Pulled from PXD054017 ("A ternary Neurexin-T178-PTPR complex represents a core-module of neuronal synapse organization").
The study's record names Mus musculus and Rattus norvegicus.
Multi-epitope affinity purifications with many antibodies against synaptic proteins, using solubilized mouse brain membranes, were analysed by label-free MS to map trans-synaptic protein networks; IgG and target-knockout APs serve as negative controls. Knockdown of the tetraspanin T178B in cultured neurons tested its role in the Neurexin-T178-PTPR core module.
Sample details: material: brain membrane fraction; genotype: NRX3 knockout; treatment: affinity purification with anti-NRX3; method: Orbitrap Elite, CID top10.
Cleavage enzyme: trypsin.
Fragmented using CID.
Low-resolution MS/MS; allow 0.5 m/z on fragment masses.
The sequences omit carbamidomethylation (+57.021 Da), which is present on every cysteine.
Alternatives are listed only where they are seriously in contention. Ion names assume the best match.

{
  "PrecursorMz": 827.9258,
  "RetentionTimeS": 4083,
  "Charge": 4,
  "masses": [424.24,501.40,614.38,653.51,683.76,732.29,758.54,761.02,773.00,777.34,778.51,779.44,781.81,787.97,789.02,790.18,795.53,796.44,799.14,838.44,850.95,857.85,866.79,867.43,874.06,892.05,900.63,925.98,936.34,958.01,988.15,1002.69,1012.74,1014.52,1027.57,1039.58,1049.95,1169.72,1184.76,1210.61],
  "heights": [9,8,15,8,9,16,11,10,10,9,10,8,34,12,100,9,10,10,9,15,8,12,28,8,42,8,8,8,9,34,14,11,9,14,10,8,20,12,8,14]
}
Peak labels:
m/z 501.40: y4
m/z 614.38: y5
m/z 900.63: y9
m/z 1210.61: y13
m/z 789.02: y16^2
m/z 874.06: y18^2
m/z 988.15: y20^2
m/z 732.29: b12^2
m/z 781.81: b13^2
m/z 838.44: b14^2
m/z 866.79: b15^2
m/z 1049.95: b18^2
m/z 1012.74: b29^3
m/z 857.85: b15-18^2
Peptide: CREQSDWASDVEVLGPLRPGGVAGSALVQVR, 0.90
Mods: only the fixed ones; Chemical formula: C141H230N44O46S; Calculated mass: 3307.6732 Da; Intensity explained: 55%; Cleavages seen: 10 of 30; Observed mass: 3307.674 Da; Residues the ladder does not order: C1-V11, P16-R18, P19-V22, A23-A26, V28-Q29, V30-R31